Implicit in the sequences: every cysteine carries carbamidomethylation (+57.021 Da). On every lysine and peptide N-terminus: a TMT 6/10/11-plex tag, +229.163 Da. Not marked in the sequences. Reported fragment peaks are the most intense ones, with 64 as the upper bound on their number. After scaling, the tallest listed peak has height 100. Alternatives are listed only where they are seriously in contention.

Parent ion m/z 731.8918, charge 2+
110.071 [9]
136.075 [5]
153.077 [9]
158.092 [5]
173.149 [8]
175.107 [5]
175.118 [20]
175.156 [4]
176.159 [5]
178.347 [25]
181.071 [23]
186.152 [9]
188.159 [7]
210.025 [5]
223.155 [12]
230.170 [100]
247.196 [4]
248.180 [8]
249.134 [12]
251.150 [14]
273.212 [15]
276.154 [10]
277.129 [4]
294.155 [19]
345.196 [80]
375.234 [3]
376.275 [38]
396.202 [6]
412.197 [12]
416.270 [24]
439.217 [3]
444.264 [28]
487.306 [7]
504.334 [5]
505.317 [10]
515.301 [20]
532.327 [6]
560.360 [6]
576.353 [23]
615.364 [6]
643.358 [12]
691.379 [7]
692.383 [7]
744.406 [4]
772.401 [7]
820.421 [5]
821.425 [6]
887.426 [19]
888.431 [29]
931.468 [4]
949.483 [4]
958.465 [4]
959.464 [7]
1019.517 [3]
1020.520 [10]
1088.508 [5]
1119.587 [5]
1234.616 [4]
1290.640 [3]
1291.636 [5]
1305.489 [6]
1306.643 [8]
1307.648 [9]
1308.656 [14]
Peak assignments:
- 376.275: y1
- 505.317: y2
- 576.353: y3
- 691.379: y4
- 820.421: y5
- 1019.517: y7
- 345.196: b1
- 444.264: b2
- 515.301: b3
- 643.358: b4
- 772.401: b5
- 887.426: b6
- 958.465: b7
- 416.270: a2
- 487.306: a3
- 615.364: a4
- 744.406: a5
- 230.170: intact tag
Sequence: DVAQEDAEK, 0.99
Modified residues: only the fixed ones; Molecular formula: C56[13C]8H105N13[15N]2O23; Calculated mass: 1461.7717 Da; Cleavages seen: 8 of 8; Measured neutral mass: 1461.769 Da; Residues the ladder does not order: none

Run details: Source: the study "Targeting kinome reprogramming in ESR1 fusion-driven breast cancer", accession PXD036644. Species in the dataset: Homo sapiens and Mus musculus. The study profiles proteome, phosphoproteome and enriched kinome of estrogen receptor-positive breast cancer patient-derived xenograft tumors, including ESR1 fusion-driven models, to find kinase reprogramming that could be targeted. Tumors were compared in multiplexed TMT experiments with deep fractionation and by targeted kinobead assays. The sample: material: patient-derived xenograft tumor; clinical group: ER-positive breast cancer; fraction: 04. Digestion protease: trypsin. Measured on LTQ Orbitrap (HCD).